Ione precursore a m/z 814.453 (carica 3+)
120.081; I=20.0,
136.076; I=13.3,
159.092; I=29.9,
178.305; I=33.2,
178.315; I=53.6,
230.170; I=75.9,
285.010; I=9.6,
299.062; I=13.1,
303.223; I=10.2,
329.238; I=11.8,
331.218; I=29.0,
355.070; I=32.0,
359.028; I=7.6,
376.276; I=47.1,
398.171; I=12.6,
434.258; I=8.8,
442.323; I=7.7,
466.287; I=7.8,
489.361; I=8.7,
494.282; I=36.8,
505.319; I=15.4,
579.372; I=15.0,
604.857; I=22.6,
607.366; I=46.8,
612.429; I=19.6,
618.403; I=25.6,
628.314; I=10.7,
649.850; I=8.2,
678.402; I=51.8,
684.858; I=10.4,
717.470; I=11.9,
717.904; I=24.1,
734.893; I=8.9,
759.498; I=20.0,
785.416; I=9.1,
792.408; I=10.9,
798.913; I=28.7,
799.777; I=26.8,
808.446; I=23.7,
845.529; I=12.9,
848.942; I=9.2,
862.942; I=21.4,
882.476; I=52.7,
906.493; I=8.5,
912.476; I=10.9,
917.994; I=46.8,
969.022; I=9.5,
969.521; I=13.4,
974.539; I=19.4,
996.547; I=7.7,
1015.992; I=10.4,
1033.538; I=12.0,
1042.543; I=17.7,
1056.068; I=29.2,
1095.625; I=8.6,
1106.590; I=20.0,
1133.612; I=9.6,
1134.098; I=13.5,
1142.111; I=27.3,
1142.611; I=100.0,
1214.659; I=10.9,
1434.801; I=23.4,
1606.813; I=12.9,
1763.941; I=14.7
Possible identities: {"(tmt)-TYIAPMTPELVEQVIEK(tmt) with a sodium ion in place of a proton (+21.982 Da) (unlocalised)": "strong"}
Assigned peaks: 136.08 is Y immonium; 230.17 is tag ion; 303.22 is a(1); 331.22 is b(1); 376.28 is y(1); 466.29 is a(2); 494.28 is b(2); 505.32 is y(2); 579.37 is a(3); 604.86 is y(8)(2+); 607.37 is b(3); 618.40 is y(3); 678.40 is b(4); 717.47 is y(4); 717.90 is y(10)(2+); 808.45 is p-H2O(3+); 845.53 is y(5); 882.48 is y(13)(2+); 906.49 is b(6); 917.99 is y(14)(2+); 974.54 is y(15)(2+); 996.55 is y(6); 1056.07 is y(16)(2+); 1095.63 is y(7); 1434.80 is y(10); 1763.94 is y(13)

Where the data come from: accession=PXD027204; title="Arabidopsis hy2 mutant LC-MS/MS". Species sampled: Arabidopsis thaliana. Sample details: strain: Col-4; material: seedlings; genotype: wild type; medium: half-strength Murashige and Skoog, 1% sucrose, agar; fraction: 5. Protein cleavage by trypsin. For these measurements the instrument was Orbitrap Fusion Lumos and fragmentation was done by HCD.